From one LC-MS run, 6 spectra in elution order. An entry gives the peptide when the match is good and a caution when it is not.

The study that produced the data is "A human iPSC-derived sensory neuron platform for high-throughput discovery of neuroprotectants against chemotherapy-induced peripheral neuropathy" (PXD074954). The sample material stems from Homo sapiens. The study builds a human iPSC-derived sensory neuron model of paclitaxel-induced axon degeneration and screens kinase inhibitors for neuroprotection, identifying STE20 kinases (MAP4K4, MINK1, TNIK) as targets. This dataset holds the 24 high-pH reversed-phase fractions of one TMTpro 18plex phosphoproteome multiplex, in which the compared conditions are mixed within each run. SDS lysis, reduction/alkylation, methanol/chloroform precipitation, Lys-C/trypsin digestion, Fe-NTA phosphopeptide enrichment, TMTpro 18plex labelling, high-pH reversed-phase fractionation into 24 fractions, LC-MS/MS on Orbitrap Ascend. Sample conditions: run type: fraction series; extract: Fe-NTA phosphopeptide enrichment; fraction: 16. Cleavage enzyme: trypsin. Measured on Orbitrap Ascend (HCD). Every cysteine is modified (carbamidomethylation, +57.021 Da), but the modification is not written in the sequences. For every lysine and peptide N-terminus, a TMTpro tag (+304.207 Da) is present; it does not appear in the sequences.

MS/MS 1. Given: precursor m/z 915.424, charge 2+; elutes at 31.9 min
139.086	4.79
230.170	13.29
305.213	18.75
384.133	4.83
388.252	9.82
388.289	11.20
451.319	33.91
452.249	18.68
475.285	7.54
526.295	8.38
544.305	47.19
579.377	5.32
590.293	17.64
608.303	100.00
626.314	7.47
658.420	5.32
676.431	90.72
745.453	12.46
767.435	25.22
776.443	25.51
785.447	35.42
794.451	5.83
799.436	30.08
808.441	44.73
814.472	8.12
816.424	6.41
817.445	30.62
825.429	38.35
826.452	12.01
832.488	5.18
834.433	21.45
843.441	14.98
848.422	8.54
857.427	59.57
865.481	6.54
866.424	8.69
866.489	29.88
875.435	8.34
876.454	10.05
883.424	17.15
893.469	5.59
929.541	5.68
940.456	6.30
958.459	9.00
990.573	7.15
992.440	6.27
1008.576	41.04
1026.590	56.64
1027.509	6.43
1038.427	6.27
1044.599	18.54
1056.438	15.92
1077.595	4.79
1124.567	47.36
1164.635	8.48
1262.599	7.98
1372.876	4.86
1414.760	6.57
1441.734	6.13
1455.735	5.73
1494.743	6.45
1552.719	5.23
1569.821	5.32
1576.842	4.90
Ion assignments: {"451.319": "y1 +K", "579.377": "y2 +Q", "676.431": "y3 +P", "1027.509": "y6 +PSS[Phospho]", "1124.567": "y7 +P", "452.249": "b1 +M[Oxidation]", "658.420": "y3-H2O", "745.453": "y4-H3PO4", "832.488": "y5-H3PO4", "929.541": "y6-H3PO4", "1026.590": "y7-H3PO4", "475.285": "b2-CH4SO", "608.303": "b3-H3PO4", "1056.438": "b7-H3PO4", "883.424": "parent-CH4SO++", "305.213": "tag ion"}
Possible sequences: {"M[Oxidation]SS[Phospho]PPSS[Phospho]PQK": "good, 95%"}

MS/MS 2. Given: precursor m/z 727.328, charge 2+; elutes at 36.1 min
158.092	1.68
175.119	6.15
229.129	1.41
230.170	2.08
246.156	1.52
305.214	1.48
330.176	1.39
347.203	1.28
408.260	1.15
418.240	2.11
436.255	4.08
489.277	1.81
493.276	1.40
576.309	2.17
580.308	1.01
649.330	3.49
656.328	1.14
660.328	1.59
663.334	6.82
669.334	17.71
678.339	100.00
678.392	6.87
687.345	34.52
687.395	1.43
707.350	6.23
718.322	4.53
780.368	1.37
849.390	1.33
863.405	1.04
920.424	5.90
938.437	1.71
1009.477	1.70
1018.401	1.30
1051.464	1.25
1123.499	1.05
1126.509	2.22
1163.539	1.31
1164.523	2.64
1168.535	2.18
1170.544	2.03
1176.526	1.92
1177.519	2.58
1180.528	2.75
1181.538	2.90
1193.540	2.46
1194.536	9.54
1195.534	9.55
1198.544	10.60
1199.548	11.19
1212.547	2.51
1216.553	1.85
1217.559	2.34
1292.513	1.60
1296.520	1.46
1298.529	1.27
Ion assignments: {"175.119": "y1 +R", "246.156": "y2 +A", "347.203": "y3 +T", "418.240": "y4 +A", "489.277": "y5 +A", "576.309": "y6 +S", "707.350": "y7 +M", "1018.401": "y10 +GSS[Phospho]", "436.255": "b1 +M", "493.276": "b2 +G", "580.308": "b3 +S", "158.092": "y1-NH3", "229.129": "y2-NH3", "330.176": "y3-NH3", "863.405": "y9-H3PO4", "920.424": "y10-H3PO4", "649.330": "b4-H3PO4", "780.368": "b5-H3PO4", "938.437": "b7-H3PO4", "1009.477": "b8-H3PO4", "408.260": "a1", "678.339": "parent-H3PO4++", "718.322": "parent-H2O++", "305.214": "tag ion"}
Possible sequences: {"MGSS[Phospho]MSAATAR": "firm, 98%"}

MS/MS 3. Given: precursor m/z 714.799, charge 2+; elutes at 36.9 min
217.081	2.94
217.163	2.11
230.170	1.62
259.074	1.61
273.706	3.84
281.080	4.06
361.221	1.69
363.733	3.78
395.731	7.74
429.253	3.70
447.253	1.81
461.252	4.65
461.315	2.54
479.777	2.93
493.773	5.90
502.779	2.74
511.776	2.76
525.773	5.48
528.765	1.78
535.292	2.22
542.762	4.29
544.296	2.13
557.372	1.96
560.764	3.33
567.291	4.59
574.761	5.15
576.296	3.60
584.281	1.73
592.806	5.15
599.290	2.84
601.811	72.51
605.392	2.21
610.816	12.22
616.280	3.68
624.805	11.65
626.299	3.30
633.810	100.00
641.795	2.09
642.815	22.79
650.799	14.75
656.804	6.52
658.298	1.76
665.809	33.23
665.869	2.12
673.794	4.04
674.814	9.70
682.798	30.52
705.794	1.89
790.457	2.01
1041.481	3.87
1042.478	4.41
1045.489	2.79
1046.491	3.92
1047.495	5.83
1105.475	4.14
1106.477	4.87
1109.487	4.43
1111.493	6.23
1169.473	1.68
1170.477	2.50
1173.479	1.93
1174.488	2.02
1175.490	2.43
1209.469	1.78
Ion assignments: {"281.080": "y2 +M[Oxidation]D", "461.315": "b1 +R", "574.761": "b6++", "217.081": "y2-CH4SO", "557.372": "b2-NH3", "790.457": "b4-H3PO4", "395.731": "b4-H3PO4++", "461.252": "b5-H3PO4++", "525.773": "b6-H3PO4++", "599.290": "b7-H3PO4++", "665.809": "parent-H3PO4++", "682.798": "parent-CH4SO++", "705.794": "parent-H2O++"}
Possible sequences: {"RLM[Oxidation]S[Phospho]MEM[Oxidation]D": "good, 90%"}

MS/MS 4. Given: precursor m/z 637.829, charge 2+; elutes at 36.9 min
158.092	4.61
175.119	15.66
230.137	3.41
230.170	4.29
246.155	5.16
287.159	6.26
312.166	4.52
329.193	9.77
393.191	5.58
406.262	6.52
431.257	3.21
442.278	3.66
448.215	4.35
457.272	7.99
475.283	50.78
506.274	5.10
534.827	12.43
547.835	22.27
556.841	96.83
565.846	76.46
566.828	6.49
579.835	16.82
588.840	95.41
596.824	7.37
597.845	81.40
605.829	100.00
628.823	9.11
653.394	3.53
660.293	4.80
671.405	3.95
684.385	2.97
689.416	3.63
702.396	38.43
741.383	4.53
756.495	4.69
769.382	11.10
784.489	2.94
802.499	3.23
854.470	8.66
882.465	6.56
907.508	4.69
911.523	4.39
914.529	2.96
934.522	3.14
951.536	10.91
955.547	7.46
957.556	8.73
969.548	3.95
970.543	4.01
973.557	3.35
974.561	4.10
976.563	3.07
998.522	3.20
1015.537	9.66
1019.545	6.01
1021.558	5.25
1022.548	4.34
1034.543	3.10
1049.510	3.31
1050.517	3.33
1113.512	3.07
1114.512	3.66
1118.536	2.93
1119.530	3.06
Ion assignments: {"175.119": "y1 +R", "246.155": "y2 +A", "393.191": "y3 +M[Oxidation]", "506.274": "y4 +I", "702.396": "y6 +PV", "406.262": "b1 +T", "769.382": "b4 +S[Phospho]PV", "882.465": "b5 +I", "158.092": "y1-NH3", "329.193": "y3-CH4SO", "442.278": "y4-CH4SO", "475.283": "b2-H3PO4", "671.405": "b4-H3PO4", "784.489": "b5-H3PO4", "741.383": "a4", "854.470": "a5", "588.840": "parent-H3PO4++", "605.829": "parent-CH4SO++", "628.823": "parent-H2O++"}
Possible sequences: {"TS[Phospho]PVIM[Oxidation]AR": "firm, 99%"}

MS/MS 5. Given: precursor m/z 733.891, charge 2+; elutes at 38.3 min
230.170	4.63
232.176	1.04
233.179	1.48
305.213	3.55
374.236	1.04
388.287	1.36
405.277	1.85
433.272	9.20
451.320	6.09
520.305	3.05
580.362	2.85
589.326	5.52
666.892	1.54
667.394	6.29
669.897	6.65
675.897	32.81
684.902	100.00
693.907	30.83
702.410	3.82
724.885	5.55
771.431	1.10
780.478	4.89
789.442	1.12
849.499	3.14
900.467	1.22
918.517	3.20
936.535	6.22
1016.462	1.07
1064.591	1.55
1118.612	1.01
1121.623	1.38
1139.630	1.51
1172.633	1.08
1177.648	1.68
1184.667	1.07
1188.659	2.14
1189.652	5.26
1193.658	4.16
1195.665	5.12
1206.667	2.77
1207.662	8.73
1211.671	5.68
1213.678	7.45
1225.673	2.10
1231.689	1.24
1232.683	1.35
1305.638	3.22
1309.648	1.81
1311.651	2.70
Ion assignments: {"451.320": "y1 +K", "580.362": "y2 +E", "667.394": "y3 +S", "780.478": "y4 +L", "433.272": "b1 +Q", "520.305": "b2 +S", "1016.462": "b6", "849.499": "y5-H3PO4", "936.535": "y6-H3PO4", "589.326": "b3-H3PO4", "702.410": "b4-H3PO4", "789.442": "b5-H3PO4", "405.277": "a1", "684.902": "parent-H3PO4++", "724.885": "parent-H2O++", "305.213": "tag ion"}
Possible sequences: {"QSS[Phospho]LSEK": "firm, 98%"}

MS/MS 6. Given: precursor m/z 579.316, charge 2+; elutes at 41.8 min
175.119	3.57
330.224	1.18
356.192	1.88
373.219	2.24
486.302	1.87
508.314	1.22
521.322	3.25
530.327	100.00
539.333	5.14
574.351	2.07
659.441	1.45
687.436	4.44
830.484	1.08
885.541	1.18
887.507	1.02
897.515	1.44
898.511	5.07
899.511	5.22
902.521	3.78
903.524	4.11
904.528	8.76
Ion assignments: no assignments
Possible sequences: no peptide assigned